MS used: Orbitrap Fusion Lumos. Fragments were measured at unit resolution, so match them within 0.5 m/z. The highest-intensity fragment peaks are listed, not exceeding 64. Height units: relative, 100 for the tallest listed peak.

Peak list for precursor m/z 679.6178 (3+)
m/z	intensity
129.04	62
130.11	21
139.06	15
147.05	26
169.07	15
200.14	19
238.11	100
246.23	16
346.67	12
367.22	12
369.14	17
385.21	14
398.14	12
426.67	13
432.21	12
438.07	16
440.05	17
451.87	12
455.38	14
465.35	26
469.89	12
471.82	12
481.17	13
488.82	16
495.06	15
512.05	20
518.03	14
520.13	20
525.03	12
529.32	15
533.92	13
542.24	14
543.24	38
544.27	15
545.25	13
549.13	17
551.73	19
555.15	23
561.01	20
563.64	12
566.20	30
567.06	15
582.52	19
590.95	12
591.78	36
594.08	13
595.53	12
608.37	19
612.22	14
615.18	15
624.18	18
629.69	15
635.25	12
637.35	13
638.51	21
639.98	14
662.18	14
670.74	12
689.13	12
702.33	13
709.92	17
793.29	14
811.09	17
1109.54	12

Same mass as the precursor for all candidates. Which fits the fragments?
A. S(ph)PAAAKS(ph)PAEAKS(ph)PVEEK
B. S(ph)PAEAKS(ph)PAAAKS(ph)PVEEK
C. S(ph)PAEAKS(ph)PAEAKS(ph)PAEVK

C. b and y ions matched in the spectrum: 4 for A, 7 for B and 9 for C.

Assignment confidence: secure, 99%
Fragment ions: y1-H2O 129.04; y1 147.05; b3-H3PO4 238.11; y2 246.23; b7-H3PO4^2 or b4-H3PO4 367.22; b5-H3PO4 438.07; y8^2 455.38; b5-H2O 518.03; y5 543.24; y5 iso1 544.27; b6-H3PO4 566.20; y6-H3PO4 612.22; b12-H3PO4^2 615.18; y17^3 624.18; y13-H3PO4^2 702.33; y10 1109.54